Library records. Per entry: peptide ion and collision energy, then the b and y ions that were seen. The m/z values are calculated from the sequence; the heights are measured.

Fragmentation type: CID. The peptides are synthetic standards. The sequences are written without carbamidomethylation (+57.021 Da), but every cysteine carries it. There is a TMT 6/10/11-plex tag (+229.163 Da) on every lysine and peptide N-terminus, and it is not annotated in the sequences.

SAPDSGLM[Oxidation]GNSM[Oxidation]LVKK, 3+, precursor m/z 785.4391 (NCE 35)
600.319	100	b4
733.534	33	y2
877.999	100	y12^2
984.039	67	y14^2

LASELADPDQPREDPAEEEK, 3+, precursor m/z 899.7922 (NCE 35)
343.254	3	b1
376.276	6	y1
414.291	3	b2
501.323	2	b3
505.318	3	y2
588.285	2	y8^2
630.366	8	b4
666.336	2	y9^2
743.450	8	b5
761.907	3	b12^2
763.404	2	y4
778.891	35	y11^2
814.487	9	b6
826.428	3	b13^2
836.405	5	y12^2
883.942	29	b14^2
929.514	100	b7
931.493	58	y6
932.468	15	b15^2
967.987	2	b16^2
977.963	3	y15^2
1034.505	5	y16^2
1046.520	3	y7
1097.029	3	b18^2
1099.026	2	y17^2
1141.594	23	b9
1142.543	12	y18^2
1161.550	2	b19^2
1175.563	2	y8
1178.061	5	y19^2
1269.652	5	b10

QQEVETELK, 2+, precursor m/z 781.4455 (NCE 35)
358.229	46	b1
376.276	58	y1
486.287	36	b2
489.360	94	y2
615.330	99	b3
618.402	27	y3
714.398	63	b4
719.450	87	y4
843.441	85	b5
848.493	73	y5
944.489	25	b6
947.561	90	y6
1073.531	100	b7
1076.604	46	y7
1186.615	69	b8
1204.662	74	y8

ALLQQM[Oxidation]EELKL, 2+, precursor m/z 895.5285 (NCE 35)
301.207	12	b1
414.291	25	b2
489.360	20	y2
527.375	28	b3
602.444	22	y3
655.434	28	b4
731.486	17	y4
745.429	3	y10^2
783.493	28	b5
829.981	100	b10^2
860.529	13	y5
930.528	5	b6
1007.564	12	y6
1059.571	10	b7
1135.623	11	y7
1188.613	14	b8
1263.682	17	y8
1301.697	11	b9
1376.766	14	y9
1489.850	9	y10